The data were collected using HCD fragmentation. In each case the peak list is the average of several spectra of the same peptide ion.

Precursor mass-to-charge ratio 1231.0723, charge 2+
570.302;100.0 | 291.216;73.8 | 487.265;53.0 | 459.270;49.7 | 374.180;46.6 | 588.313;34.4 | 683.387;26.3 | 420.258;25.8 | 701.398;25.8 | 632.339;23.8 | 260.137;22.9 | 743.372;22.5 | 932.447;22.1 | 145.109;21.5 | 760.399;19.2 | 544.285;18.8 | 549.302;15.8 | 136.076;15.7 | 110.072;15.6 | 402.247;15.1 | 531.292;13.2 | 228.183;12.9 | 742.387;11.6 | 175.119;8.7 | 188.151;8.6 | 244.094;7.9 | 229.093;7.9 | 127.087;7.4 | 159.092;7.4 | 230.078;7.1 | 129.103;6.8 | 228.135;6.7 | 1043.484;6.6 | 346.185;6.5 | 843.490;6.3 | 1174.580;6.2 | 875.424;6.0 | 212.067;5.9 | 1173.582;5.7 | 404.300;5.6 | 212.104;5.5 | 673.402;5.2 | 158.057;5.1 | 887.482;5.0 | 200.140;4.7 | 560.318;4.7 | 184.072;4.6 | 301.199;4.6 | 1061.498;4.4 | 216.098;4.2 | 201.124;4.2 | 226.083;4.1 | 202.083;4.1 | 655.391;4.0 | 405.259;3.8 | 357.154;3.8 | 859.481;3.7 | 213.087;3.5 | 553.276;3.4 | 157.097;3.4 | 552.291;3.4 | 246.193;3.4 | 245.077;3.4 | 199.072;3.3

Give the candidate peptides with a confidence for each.
[iTRAQ4plex]-DNLTLWTSDLQGDQT[Phospho]EEK[iTRAQ4plex] (prob. 0.99)

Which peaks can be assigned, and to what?
* 145.109 = cleaved tag
* 159.092 = immonium W
* 200.140 = int NL-CO
* 216.098 = int DQ-CO
* 228.135 = int NL
* 244.094 = int DQ
* 260.137 = b1
* 291.216 = y1
* 346.185 = a2
* 357.154 = b2-NH3
* 374.180 = b2
* 402.247 = y2-H2O
* 420.258 = y2
* 459.270 = a3
* 487.265 = b3
* 531.292 = y3-H2O
* 549.302 = y3
* 560.318 = a4
* 570.302 = b4-H2O
* 588.313 = b4
* 632.339 = y4-H3PO4
* 673.402 = a5
* 683.387 = b5-H2O
* 701.398 = b5
* 760.399 = y5-H3PO4
* 859.481 = a6
* 875.424 = y6-H3PO4
* 887.482 = b6
* 932.447 = y7-H3PO4